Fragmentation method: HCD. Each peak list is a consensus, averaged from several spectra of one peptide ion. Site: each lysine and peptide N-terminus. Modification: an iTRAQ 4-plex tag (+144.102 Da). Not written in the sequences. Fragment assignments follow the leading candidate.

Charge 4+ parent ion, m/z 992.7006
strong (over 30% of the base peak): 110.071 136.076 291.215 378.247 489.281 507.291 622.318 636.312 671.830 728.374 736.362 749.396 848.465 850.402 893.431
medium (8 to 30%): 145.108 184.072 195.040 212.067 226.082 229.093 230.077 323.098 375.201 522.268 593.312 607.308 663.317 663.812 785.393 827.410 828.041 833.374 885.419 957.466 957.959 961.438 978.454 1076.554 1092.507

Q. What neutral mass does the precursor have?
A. 3966.773 Da, where the mass equals 4 times (m/z − 1.00728).

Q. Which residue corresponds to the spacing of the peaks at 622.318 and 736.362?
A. The residue mass of asparagine (N) is 114.043, which matches the gap of 114.044.

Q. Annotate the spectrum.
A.
ion	m/z
y1	291.22
y2	378.25
y3	507.29
y4	622.32
y5	736.36
y6	850.40
y7	978.45
y8	1092.51
b2	375.20
b3	522.27
b4	636.31
b5	749.40
b6	848.47
b8	1076.55
b9++	607.31
b10++	671.83
b11++	728.37
b12++	785.39
b14++	893.43
b15++	957.47
y3-H2O	489.28
y6-NH3	833.37
y7-NH3	961.44
b10-NH3++	663.32
b13-NH3++	827.41
int(NN)	229.09
int(ND)	230.08
imm(H)	110.07
imm(Y)	136.08
cleaved tag	145.11
b10-NH3++ 13C	663.81
b15++ 13C	957.96

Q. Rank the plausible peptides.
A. TEFNLVNNHEINTDQNDNNQVYDNQNNDESK
Assignment confidence: 99%

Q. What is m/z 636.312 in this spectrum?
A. The ion at m/z 636.312 is b4, corresponding to the first 4 residues (TEFN), charge 1+.

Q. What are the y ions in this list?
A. y1, y2, y3, y4, y5, y6, y7 and y8.